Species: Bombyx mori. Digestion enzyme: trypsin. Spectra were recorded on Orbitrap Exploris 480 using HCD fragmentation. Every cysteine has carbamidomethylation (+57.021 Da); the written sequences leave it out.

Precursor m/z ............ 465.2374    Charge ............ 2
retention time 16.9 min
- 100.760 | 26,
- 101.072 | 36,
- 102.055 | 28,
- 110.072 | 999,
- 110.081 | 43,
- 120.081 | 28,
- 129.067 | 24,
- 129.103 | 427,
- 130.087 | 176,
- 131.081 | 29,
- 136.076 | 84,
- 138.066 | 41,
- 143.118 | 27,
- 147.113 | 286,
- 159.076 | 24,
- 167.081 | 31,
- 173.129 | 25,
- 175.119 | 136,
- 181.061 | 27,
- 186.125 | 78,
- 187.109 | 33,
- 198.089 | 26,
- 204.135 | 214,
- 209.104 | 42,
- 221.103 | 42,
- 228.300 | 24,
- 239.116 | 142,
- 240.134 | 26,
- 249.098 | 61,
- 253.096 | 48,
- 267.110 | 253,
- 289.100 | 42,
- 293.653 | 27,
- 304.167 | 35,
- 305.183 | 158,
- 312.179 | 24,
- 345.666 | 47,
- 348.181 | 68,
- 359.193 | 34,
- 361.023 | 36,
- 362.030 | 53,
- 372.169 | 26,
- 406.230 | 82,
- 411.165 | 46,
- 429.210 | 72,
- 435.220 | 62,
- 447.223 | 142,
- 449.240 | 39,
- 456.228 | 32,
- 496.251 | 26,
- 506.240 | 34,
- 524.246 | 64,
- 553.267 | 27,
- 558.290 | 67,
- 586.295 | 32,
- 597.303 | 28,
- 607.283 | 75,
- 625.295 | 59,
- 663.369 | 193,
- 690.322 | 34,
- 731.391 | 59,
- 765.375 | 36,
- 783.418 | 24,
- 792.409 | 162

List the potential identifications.
HEGSLTTGK - almost certain

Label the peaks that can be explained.
102.055 is immonium E; 110.072 is immonium H; 129.103 is y1-H2O; 130.087 is y1-NH3; 131.081 is int(TG-CO); 147.113 is y1; 159.076 is int(TG); 186.125 is y2-H2O; 187.109 is y2-NH3; 204.135 is y2; 239.116 is a2; 249.098 is b2-H2O; 267.110 is b2; 305.183 is y3; 359.193 is int(GSLT); 406.230 is y4; 411.165 is b4; 456.228 is precursor-H2O++; 496.251 is a5; 506.240 is b5-H2O; 524.246 is b5; 597.303 is a6; 607.283 is b6-H2O; 625.295 is b6; 663.369 is y7; 792.409 is y8